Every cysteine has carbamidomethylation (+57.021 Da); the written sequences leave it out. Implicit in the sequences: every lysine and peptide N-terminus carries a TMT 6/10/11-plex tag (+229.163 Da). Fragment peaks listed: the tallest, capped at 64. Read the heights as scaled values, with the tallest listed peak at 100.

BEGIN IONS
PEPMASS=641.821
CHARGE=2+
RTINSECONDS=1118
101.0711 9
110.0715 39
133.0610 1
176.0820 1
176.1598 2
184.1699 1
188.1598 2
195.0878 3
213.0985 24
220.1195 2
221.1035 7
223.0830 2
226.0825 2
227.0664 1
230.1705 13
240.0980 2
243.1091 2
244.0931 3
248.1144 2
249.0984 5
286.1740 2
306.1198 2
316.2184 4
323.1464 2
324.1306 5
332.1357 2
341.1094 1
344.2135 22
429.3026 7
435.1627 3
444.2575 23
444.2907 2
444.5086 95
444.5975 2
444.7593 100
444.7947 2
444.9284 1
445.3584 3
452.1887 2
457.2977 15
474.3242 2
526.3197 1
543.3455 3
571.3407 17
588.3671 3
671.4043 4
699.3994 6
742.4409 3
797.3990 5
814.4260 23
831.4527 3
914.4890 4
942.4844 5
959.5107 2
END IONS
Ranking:
- NLNQDQQHG, very high
Explained intensity: 43%; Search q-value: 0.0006; Measured neutral mass: 1281.627 Da; Peptide ends: one end was not made by the enzyme
Annotation:
101.07 immonium Q
110.07 immonium H
195.09 y2-H2O
213.10 y2
230.17 whole tag
316.22 a1
323.15 y3-H2O
324.13 y3-NH3
344.21 b1
429.30 a2
452.19 y4-NH3
457.30 b2
543.35 a3
571.34 b3
671.40 a4
699.40 b4
797.40 b5-NH3
814.43 b5
914.49 a6
942.48 b6

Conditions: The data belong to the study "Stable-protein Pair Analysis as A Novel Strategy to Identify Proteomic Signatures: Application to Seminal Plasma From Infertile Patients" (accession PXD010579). The sample was taken from Homo sapiens. Conditions of this sample: material: seminal plasma. The digesting enzyme was trypsin. The measurements used LTQ Orbitrap Velos as the mass spectrometer and HCD for fragmentation.